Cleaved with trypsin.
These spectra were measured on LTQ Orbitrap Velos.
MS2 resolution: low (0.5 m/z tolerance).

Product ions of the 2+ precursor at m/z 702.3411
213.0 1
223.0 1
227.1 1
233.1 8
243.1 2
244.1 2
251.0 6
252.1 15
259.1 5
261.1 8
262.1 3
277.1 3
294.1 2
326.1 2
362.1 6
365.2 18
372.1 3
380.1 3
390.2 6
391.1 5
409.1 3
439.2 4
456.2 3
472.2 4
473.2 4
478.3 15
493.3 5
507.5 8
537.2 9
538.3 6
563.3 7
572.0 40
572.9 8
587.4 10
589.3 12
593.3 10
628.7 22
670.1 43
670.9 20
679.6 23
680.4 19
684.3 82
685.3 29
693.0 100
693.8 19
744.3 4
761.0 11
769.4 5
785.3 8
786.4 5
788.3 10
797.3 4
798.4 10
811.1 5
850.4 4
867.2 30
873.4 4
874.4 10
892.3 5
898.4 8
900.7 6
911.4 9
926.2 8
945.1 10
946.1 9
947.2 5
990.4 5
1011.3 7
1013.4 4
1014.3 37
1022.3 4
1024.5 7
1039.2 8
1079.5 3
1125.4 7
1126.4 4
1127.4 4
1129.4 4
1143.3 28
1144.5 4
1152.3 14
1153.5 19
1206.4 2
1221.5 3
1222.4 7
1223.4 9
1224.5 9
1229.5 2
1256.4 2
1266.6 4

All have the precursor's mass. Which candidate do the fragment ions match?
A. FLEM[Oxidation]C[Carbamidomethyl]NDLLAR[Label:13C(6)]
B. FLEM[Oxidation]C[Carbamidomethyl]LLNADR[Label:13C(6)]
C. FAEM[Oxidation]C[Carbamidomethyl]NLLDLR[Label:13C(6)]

Answer: A (FLEM[Oxidation]C[Carbamidomethyl]NDLLAR[Label:13C(6)]). A count of matched b and y ions gives 19 for A, 11 for B and 7 for C.

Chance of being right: 99%
What each peak is:
y2: 252.1
y3: 365.2
y4: 478.3
y5: 593.3
y7: 867.2
y8: 1014.3
y8 2+: 507.5
y9: 1143.3
y9 2+: 572.0
y10 2+: 628.7
b2: 261.1
b3: 390.2
b4: 537.2
b6: 811.1
b7: 926.2
b8: 1039.2
b9: 1152.3
b10: 1223.4
y7-NH3: 850.4
y9-H2O: 1125.4
b2-H2O: 243.1
b3-H2O: 372.1
b8-NH3: 1022.3
b10-NH3: 1206.4
a2: 233.1
a3: 362.1
a8: 1011.3
parent-H2O 2+: 693.0
y9 13C: 1144.5
b10 13C: 1224.5